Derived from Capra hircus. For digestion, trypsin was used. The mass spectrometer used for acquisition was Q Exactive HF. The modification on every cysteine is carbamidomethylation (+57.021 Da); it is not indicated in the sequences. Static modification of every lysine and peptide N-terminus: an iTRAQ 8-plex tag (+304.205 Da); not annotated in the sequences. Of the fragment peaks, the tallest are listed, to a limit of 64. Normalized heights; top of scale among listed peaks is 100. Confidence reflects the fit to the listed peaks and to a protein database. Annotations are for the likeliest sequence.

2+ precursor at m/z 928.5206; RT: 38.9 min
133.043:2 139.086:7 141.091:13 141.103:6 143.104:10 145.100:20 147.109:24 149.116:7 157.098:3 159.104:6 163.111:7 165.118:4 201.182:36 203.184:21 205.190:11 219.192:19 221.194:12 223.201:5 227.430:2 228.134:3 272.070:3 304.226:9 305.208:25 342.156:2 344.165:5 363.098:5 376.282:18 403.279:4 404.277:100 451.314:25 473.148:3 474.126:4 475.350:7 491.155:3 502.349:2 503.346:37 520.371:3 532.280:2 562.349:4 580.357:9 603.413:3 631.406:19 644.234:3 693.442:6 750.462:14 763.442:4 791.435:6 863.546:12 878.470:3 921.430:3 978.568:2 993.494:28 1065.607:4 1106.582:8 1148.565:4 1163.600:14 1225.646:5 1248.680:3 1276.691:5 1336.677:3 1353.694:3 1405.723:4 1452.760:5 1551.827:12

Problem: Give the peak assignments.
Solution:
133.043: imm C(cam)
228.134: internal-VQ
305.208: cleaved tag
363.098: internal-CSD
376.282: a_1
404.277: b_1
451.314: y_1
475.350: a_2
491.155: internal-QCSD
503.346: b_2
562.349: y_2-H2O
580.357: y_2
603.413: a_3
631.406: b_3
693.442: y_3
750.462: y_4
763.442: a_4
791.435: b_4
863.546: y_5
878.470: b_5
978.568: y_6
993.494: b_6
1065.607: y_7
1106.582: b_7
1163.600: b_8
1225.646: y_8
1248.680: a_9
1276.691: b_9
1336.677: y_9-NH3
1353.694: y_9
1405.723: b_10
1452.760: y_10

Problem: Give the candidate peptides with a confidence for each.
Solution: VVQCSDLGLEK (99%)

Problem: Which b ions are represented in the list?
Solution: b1, b2, b3, b4, b5, b6, b7, b8, b9 and b10.

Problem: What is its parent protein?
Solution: Decorin (A0A8C2RH96), residues 65 to 75 (other genes whose proteins hold it: 7).